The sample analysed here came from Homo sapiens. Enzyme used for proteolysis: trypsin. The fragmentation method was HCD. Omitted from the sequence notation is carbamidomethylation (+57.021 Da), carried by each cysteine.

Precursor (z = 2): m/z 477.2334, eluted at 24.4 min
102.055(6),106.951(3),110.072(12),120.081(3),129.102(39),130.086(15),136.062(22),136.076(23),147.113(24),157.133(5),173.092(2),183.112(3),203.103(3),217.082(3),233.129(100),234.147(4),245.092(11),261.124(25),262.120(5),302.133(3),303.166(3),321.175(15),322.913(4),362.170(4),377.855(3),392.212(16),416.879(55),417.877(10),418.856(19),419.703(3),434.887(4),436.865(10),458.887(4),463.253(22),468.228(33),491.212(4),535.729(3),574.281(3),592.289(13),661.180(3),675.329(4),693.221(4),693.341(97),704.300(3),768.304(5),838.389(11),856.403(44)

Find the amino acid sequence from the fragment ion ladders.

The neutral mass of the precursor (m/z 477.2334, 2+) is 952.452 Da.

With water plus a proton (19.018) as the starting point, the y ladder from the C-terminus reads:
y1 147.113: +128.095 = K
y2 234.147: +87.034 = S
y3 321.175: +87.028 = S
y4 392.212: +71.037 = A
y5 463.253: +71.041 = A
y6 592.289: +129.036 = E
y7 693.341: +101.052 = T
y8 856.403: +163.062 = Y
The gap from the last y ion to the whole peptide (MH+) is 97.06, which corresponds to P

b-ion series, N-terminus onward, starting at 1.007 (a proton):
b2 261.124: +260.117 = tentatively L/I + M(+15.99), or P + Y, order unknown
b3 362.170: +101.046 = T
b4 491.212: +129.042 = E

Spectrum assigned to PYTEAASSK (calc. 952.450 Da).

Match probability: 99%
Peaks accounted for:
- 102.055: imm(E)
- 129.102: y1-H2O
- 130.086: y1-NH3
- 136.076: imm(Y)
- 147.113: y1
- 233.129: a2
- 234.147: y2
- 261.124: b2
- 302.133: int TEA
- 303.166: y3-H2O
- 321.175: y3
- 362.170: b3
- 392.212: y4
- 419.703: y8-H2O²⁺
- 463.253: y5
- 468.228: p-H2O²⁺
- 491.212: b4
- 574.281: y6-H2O
- 592.289: y6
- 675.329: y7-H2O
- 693.341: y7
- 838.389: y8-H2O
- 856.403: y8